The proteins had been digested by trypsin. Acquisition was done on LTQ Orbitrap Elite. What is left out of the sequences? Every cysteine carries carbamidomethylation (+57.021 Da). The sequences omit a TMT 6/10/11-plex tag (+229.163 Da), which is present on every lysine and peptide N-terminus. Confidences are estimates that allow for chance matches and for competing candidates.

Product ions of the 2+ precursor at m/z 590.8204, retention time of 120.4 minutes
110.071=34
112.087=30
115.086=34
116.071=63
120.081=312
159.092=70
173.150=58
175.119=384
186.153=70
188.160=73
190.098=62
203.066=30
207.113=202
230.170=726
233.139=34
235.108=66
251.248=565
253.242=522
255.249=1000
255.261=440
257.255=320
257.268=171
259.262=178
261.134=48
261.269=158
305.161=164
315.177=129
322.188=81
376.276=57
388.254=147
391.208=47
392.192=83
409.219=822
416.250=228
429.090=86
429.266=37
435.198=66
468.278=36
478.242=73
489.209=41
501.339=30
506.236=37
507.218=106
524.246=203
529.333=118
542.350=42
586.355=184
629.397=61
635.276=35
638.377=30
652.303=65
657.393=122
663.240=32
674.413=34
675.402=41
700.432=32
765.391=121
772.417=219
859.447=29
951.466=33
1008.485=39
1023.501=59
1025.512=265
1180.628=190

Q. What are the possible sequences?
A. WLGAN[+0.9840]SFR (prob. 0.99)

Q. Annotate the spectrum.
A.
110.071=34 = unassigned
112.087=30 = imm R-NH3
115.086=34 = unassigned
116.071=63 = unassigned
120.081=312 = imm F
159.092=70 = imm W
173.150=58 = unassigned
175.119=384 = y1
186.153=70 = unassigned
188.160=73 = unassigned
190.098=62 = unassigned
203.066=30 = unassigned
207.113=202 = unassigned
230.170=726 = intact tag
233.139=34 = unassigned
235.108=66 = unassigned
251.248=565 = unassigned
253.242=522 = unassigned
255.249=1000 = unassigned
255.261=440 = unassigned
257.255=320 = unassigned
257.268=171 = unassigned
259.262=178 = unassigned
261.134=48 = unassigned
261.269=158 = unassigned
305.161=164 = y2-NH3
315.177=129 = unassigned
322.188=81 = y2
376.276=57 = unassigned
388.254=147 = a1
391.208=47 = y3-H2O
392.192=83 = y3-NH3
409.219=822 = y3
416.250=228 = b1
429.090=86 = unassigned
429.266=37 = unassigned
435.198=66 = unassigned
468.278=36 = unassigned
478.242=73 = unassigned
489.209=41 = unassigned
501.339=30 = a2
506.236=37 = y4-H2O
507.218=106 = y4-NH3
524.246=203 = y4
529.333=118 = b2
542.350=42 = unassigned
586.355=184 = b3
629.397=61 = a4
635.276=35 = y6-NH3
638.377=30 = unassigned
652.303=65 = y6
657.393=122 = b4
663.240=32 = unassigned
674.413=34 = unassigned
675.402=41 = unassigned
700.432=32 = unassigned
765.391=121 = y7
772.417=219 = b5
859.447=29 = b6
951.466=33 = unassigned
1008.485=39 = unassigned
1023.501=59 = unassigned
1025.512=265 = unassigned
1180.628=190 = precursor

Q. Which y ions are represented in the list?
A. y1, y2, y3, y4, y6 and y7.

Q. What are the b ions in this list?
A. b1, b2, b3, b4, b5 and b6.